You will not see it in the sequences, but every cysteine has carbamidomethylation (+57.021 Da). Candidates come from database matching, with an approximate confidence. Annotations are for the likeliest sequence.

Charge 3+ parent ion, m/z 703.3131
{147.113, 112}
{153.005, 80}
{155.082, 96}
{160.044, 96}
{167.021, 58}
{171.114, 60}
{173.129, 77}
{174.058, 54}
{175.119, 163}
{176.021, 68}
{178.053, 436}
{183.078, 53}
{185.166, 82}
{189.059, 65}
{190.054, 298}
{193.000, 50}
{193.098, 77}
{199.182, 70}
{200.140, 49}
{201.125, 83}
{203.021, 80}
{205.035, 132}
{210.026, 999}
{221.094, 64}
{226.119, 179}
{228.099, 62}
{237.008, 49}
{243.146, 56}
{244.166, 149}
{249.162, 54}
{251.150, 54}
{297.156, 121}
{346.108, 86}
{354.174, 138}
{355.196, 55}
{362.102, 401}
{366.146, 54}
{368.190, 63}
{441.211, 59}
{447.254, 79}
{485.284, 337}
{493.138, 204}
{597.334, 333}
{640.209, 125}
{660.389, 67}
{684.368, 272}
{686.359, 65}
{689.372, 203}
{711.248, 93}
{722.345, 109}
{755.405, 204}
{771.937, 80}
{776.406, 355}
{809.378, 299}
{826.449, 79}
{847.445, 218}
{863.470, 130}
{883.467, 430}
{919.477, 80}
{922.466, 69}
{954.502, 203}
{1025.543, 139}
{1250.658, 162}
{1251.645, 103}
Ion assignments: y1 +K at 147.113; y2 +P at 244.166; y5 +PQQ at 597.334; y6 +S at 684.368; y7 +A at 755.405; y8 +A at 826.449; y9 +G at 883.467; y10 +A at 954.502; y11 +A at 1025.543; y14 +PGA at 1250.658; b1 +[Acetyl]-M[Oxidation] at 190.054; b3 +DG at 362.102; b4 +M at 493.138; b5 +F at 640.209; b6 +A at 711.248; y3-NH3 at 355.196; PGA internal at 226.119; PGAA internal at 297.156; FAM[Oxidation] internal at 366.146; SPQQ internal at 441.211
Candidate peptides:
- [Acetyl]-M[Oxidation]DGMFAM[Oxidation]PGAAAGAASPQQPK 0.80
- [Acetyl]-MDGM[Oxidation]FAM[Oxidation]PGAAAGAASPQQPK 0.15
Source protein: Mitochondrial import receptor subunit TOM6 (TOM6, P33448) | Taxon: Saccharomyces cerevisiae

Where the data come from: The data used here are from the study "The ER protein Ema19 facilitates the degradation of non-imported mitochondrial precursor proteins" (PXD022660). The study covers Chlamydomonas reinhardtii and Saccharomyces cerevisiae. Sample conditions: material: cell lysate; medium: full medium with 2% glucose; extract: GFP-Trap co-immunoprecipitation, on-bead tryptic digest. Protein cleavage by trypsin. The mass spectrometer used for acquisition was Q Exactive HF. The software merged each recognised isotope cluster into one peak at charge 1.